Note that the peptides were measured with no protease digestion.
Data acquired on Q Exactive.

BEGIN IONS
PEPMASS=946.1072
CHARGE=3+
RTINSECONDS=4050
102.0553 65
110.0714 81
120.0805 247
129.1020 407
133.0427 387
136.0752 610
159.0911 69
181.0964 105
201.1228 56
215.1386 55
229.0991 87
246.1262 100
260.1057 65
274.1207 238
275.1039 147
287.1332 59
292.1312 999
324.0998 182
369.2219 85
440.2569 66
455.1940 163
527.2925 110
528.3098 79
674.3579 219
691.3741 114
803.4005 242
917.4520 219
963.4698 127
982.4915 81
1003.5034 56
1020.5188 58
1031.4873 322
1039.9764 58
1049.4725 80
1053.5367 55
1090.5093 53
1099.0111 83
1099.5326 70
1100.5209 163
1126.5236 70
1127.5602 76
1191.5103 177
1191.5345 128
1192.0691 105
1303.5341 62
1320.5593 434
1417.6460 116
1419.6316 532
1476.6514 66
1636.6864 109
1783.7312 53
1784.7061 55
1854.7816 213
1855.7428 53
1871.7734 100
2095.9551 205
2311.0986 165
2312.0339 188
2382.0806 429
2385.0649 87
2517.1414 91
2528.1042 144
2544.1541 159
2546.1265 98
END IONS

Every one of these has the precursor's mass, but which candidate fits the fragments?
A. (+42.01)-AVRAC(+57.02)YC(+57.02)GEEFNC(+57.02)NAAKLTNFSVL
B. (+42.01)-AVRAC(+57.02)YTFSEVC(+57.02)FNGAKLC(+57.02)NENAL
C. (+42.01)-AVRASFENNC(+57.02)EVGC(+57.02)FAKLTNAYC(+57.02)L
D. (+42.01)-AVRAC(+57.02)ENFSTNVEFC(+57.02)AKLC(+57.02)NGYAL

C: (+42.01)-AVRASFENNC(+57.02)EVGC(+57.02)FAKLTNAYC(+57.02)L.

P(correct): 0.90
Fragment assignments:
292.13: y2
136.08: imm(Y)
1419.63: b12
1320.56: b11
2382.08: b21
133.04: imm(C(cam))
1031.49: b9
120.08: imm(F)
803.40: b7
274.12: y2-H2O
674.36: b6
917.45: b8
1854.78: b16
2095.96: b18
324.10: internal-YC(+57.02)
1191.51: b10
455.19: y3
2528.10: b22-NH3
1191.53: b21++
1417.65: y12
527.29: b5
1636.69: b14
369.22: b3
1099.01: b19++
982.49: y8
1476.65: b13
440.26: b4
102.06: imm(E)
1303.53: b11-NH3
287.13: internal-TNA
1039.98: b18-NH3++
215.14: internal-LT
1053.54: y9
1090.51: b19-NH3++
1783.73: b15